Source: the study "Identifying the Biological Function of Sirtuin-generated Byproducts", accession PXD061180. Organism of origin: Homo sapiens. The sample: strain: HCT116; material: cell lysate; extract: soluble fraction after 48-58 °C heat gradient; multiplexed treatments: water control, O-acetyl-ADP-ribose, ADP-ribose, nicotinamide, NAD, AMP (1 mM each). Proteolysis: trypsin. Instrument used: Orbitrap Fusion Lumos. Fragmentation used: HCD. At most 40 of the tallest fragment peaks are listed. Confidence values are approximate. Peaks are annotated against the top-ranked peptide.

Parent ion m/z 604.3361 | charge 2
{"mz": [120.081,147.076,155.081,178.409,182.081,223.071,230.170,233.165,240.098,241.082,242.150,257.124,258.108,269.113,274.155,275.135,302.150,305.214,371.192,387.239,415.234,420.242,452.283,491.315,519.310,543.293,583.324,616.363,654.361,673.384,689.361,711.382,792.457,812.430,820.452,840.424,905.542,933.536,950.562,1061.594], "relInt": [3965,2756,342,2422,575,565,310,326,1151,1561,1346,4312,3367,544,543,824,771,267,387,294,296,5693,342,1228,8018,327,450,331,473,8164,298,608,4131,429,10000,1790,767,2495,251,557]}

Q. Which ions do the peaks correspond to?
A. 820.452: b5; 673.384: b4; 519.310: b2; 420.242: b1; 257.124: y2-H2O; 792.457: a5; 120.081: Imm-F; 258.108: y2-NH3; 147.076: y1; 933.536: b6; 242.150: int LQ; 491.315: a2; 275.135: y2; 302.150: int PGF; 905.542: a6; 1061.594: b7; 371.192: y3-NH3; 155.081: int PG; 616.363: b3; 543.293: int PGFLQ; 689.361: y6; 415.234: int PGFL; 305.214: intact tag

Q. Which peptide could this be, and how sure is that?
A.
- [TMTpro]-DVPGFLQQ (confidence 0.99)

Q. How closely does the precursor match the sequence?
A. The error is +0.6 ppm relative to the theoretical m/z of 604.3357.